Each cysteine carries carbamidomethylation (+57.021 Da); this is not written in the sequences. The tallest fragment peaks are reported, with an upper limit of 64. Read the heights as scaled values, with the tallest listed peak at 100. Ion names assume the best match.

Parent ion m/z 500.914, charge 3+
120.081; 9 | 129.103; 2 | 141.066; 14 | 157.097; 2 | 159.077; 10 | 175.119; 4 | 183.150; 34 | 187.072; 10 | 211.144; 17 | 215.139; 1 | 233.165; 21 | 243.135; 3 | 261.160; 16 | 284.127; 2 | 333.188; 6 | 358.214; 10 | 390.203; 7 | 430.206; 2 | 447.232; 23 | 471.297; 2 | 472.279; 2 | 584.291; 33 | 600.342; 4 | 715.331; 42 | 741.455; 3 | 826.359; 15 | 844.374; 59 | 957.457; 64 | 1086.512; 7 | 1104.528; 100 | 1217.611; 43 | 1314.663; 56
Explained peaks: 175.119 -> y1 +R, 333.188 -> y3 +SA, 447.232 -> y4 +N, 584.291 -> y5 +H, 715.331 -> y6 +M, 844.374 -> y7 +E, 957.457 -> y8 +L, 1104.528 -> y9 +F, 1217.611 -> y10 +L, 1314.663 -> y11 +P, 187.072 -> b2 +AD, 284.127 -> b3 +P, 430.206 -> y4-17, 826.359 -> y7-18, 1086.512 -> y9-18, 159.077 -> a2, 183.150 -> int PL-28, 211.144 -> int PL, 215.139 -> int LE-28, 233.165 -> int LF-28, 243.135 -> int LE, 261.160 -> int LF, 358.214 -> int PLF, 390.203 -> int FLE, 471.297 -> int PLFL, 600.342 -> int PLFLE, 120.081 -> Imm-F
Rank 1: ADPLFLEMHNSAR
Estimated confidence: 99%
Share of listed intensity explained: 96%; Protein's organism: Trichoplusia ni; Neutral mass: 1499.720 Da

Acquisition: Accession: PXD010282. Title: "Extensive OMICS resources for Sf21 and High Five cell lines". Organisms in this study: Spodoptera frugiperda and Trichoplusia ni. Experimental condition: strain: High Five; material: cells; extract: tryptic peptides, high pH reversed-phase prefractionated; method: MaxQuant Andromeda peak list, HCD FTMS. Peptides were produced with trypsin as the protease. Processing: isotope clusters collapsed and converted to charge 1; other peaks left as measured.